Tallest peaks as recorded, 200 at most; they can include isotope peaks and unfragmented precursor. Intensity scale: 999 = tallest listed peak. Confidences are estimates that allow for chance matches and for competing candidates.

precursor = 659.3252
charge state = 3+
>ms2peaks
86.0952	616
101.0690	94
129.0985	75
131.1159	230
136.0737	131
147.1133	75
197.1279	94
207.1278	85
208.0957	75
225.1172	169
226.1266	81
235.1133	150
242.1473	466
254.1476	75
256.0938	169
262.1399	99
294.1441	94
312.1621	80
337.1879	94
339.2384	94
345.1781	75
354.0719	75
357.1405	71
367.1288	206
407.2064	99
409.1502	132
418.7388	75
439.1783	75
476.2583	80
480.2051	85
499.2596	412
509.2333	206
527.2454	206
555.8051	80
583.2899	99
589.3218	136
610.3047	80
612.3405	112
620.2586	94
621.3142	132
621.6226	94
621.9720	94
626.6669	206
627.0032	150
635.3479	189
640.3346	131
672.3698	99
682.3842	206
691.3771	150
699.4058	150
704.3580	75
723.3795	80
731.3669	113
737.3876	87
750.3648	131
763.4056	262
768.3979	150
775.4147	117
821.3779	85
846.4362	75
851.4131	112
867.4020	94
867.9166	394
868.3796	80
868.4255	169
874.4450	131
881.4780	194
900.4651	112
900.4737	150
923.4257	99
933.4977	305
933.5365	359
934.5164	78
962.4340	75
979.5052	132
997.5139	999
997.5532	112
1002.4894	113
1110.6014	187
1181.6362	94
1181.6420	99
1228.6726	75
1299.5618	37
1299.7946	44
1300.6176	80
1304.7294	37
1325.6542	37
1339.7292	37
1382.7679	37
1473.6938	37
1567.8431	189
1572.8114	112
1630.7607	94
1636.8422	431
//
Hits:
1) IQSGELS(+79.97)AIPHQLIM(+15.99)DK, probability 95%
Modified residues: phosphorylation on S7 and oxidation on M15
Elemental formula: C82H139N22O30PS
Calculated mass: 1974.9486 Da
Precursor mass error: +2.6 ppm
Explained intensity: 47%
Cleavages seen: 10 of 16
From protein: D-tagatose-1,6-bisphosphate aldolase subunit GatZ (gatZ, Q8X7H4)
Order not shown by the fragments: I1-Q2, S3-E5, L6-S7, L13-M15
Identified fragments: y1 147.1133 | y2 262.1399 | y5 635.3479 | y6 763.4056 | y7 900.4651 | y8 997.5139 | y8(2+) 499.2596 | y9 1110.6014 | y9(2+) 555.8051 | y10 1181.6362 | y12(2+) 731.3669 | y15(2+) 867.9166 | b2 242.1473 | y3-CH4SO 345.1781 | y6-CH4SO 699.4058 | y8-H2O 979.5052 | y12-H3PO4(2+) 682.3842 | y14-NH3 1630.7607 | y14-H3PO4(2+) 775.4147 | y15-H3PO4 1636.8422 | y16-NH3(2+) 923.4257 | b3-NH3 312.1621 | b8-H3PO4 768.3979 | b9-H3PO4 881.4780 | b9-NH3 962.4340 | precursor-H3PO4(3+) 626.6669 | immonium L/I 86.0952 | precursor-H3PO4(3+) 13C 627.0032 | y15(2+) 13C 868.4255

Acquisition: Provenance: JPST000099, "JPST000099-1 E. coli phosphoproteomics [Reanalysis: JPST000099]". This sample is of Escherichia coli origin. Conditions of this sample: extract: phosphopeptide enrichment. Proteolysis: trypsin. Instrument used: TripleTOF 5600.